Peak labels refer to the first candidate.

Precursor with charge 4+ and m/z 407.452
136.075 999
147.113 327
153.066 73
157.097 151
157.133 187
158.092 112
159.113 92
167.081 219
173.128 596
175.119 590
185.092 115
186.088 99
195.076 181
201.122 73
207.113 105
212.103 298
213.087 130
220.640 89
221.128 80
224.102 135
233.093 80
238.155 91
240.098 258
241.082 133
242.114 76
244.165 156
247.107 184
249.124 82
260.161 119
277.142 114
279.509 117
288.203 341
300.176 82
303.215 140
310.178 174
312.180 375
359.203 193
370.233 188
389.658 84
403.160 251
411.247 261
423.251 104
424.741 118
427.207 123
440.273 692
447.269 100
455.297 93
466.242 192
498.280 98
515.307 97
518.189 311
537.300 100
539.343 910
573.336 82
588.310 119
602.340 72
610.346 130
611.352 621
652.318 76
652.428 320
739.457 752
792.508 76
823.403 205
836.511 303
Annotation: y1 147.113, y2 303.215, y3 440.273, y3²⁺ 220.640, y4 539.343, y5 652.428, y6 739.457, y6²⁺ 370.233, y7 836.511, y7³⁺ 279.509, y8²⁺ 447.269, y3-NH3 423.251, y10-H2O²⁺ 537.300, b2-H2O 240.098, b2-NH3 241.082, b3-H2O 403.160, b4-H2O 518.189, internal PS-CO 157.097, internal PS-H2O 167.081, internal SI-CO 173.128, internal PS 185.092, internal SI 201.122, internal S[Dehydrated]GP 224.102, internal GPS 242.114, Y immonium 136.075
Candidate sequences:
#1 QEYDES[Dehydrated]GPSIVHRK [35%]
#2 QEYDE[Dehydrated]SGPSIVHRK [30%]
#3 QEYD[Dehydrated]ESGPSIVHRK [20%]
Localization is not certain.

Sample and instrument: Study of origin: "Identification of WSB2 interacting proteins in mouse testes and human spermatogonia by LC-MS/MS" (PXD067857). Species listed for the study: Homo sapiens and Mus musculus. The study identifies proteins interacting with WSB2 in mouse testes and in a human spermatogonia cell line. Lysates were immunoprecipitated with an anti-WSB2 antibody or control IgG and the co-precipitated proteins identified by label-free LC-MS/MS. Sample conditions: material: testis lysate; treatment: anti-WSB2 pull-down. The proteins were cleaved with trypsin. Which instrument? Orbitrap Fusion Lumos. Fragment peaks have been charge-reduced to 1+ wherever their charge could be determined.